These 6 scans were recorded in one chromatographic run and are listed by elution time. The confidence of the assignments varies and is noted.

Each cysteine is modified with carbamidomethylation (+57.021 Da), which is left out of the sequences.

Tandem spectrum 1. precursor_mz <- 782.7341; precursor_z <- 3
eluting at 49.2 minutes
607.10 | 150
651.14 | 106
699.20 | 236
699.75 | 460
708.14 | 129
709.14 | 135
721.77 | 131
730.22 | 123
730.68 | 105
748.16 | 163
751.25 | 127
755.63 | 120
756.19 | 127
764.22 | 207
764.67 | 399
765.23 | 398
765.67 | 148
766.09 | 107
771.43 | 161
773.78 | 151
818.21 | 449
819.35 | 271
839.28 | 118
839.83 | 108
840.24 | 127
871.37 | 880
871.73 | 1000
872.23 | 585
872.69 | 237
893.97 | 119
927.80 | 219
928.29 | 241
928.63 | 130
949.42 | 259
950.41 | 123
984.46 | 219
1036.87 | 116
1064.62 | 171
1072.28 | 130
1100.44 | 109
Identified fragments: none
Peptide matches: unknown
Observed mass: 2345.180 Da

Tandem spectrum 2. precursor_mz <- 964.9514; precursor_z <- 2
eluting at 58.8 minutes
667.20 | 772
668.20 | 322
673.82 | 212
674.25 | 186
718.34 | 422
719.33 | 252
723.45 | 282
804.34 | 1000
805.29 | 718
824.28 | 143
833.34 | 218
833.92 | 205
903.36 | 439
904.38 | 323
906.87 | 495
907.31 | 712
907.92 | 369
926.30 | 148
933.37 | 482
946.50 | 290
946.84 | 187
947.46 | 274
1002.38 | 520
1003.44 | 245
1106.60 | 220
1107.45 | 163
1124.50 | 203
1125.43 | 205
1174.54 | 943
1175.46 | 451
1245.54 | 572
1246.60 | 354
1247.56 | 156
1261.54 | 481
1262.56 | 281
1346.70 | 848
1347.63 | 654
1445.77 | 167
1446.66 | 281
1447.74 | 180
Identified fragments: none
Peptide matches: none found
Observed mass: 1927.888 Da

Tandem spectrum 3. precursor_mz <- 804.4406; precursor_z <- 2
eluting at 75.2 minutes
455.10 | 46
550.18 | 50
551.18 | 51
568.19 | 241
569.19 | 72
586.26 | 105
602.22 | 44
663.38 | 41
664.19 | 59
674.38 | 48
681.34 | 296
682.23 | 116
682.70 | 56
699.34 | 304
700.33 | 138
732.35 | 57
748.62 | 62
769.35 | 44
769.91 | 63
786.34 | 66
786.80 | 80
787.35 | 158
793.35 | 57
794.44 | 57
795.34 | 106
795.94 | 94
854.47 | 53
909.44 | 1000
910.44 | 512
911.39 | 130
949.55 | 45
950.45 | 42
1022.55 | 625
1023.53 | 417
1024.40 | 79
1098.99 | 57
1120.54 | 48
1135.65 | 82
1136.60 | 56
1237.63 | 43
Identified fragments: none
Peptide matches: no peptide assigned
Observed mass: 1606.867 Da

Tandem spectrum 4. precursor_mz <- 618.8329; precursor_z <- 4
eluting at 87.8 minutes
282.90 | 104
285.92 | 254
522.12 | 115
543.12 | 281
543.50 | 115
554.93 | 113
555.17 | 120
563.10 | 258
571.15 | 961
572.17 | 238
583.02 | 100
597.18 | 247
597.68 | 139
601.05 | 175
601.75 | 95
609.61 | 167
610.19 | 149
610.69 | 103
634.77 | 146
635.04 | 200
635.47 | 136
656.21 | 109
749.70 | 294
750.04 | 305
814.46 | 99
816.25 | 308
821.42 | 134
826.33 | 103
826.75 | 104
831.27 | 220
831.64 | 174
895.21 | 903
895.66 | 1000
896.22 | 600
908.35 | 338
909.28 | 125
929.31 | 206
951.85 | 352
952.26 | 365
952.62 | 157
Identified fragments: none
Peptide matches: unidentified
Observed mass: 2471.302 Da

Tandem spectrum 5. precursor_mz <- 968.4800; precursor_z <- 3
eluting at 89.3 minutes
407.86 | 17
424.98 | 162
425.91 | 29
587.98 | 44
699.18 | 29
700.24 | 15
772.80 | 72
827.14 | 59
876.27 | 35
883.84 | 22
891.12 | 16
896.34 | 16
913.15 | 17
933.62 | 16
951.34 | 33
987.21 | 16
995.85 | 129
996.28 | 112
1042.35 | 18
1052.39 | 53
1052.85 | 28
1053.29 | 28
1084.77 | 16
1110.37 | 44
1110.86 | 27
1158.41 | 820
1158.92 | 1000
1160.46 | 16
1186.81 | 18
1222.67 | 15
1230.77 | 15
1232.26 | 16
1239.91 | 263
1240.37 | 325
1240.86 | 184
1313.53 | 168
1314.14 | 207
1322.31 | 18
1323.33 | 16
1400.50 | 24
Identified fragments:
699.18 y7
883.84 y16++
995.85 y18++
1052.39 y19++
1158.92 y21++
772.80 y21+++
1240.37 y22++
827.14 y22+++
1314.14 y23++
876.27 y23+++
424.98 b3
587.98 b4
1400.50 y13-NH3
425.91 b3 13C
700.24 y7 13C
Peptide matches: {"NYFYPDLPQGYQISQFKDPIVGEGK": "highly likely, 90%"}
Mass error: +0.1 ppm | Backbone bonds with an ion: 7 of 24 | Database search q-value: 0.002 | Observed mass: 2902.418 Da | Order taken from the database: N1-Y2, P5-D6, P8-Q9, G10-D18, P19-K25

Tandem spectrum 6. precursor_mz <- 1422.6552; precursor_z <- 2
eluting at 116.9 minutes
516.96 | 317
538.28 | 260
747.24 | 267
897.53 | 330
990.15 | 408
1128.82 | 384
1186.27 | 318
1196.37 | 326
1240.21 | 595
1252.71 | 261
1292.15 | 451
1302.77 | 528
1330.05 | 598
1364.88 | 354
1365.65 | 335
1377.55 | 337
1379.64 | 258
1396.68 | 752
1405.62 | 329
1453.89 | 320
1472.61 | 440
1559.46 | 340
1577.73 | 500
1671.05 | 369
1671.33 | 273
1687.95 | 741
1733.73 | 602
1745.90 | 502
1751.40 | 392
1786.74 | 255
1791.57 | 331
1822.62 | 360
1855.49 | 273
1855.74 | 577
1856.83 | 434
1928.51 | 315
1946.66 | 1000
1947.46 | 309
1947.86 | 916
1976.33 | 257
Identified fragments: none
Peptide matches: unidentified
Observed mass: 2843.296 Da

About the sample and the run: Organism: Rhizobium cf. leguminosarum. Recorded for this sample: material: whole cell lysate; treatment: sulfoquinovose. Digestion enzyme: trypsin. Acquisition: CID on LTQ Orbitrap Elite. Low-resolution MS/MS; allow 0.5 m/z on fragment masses.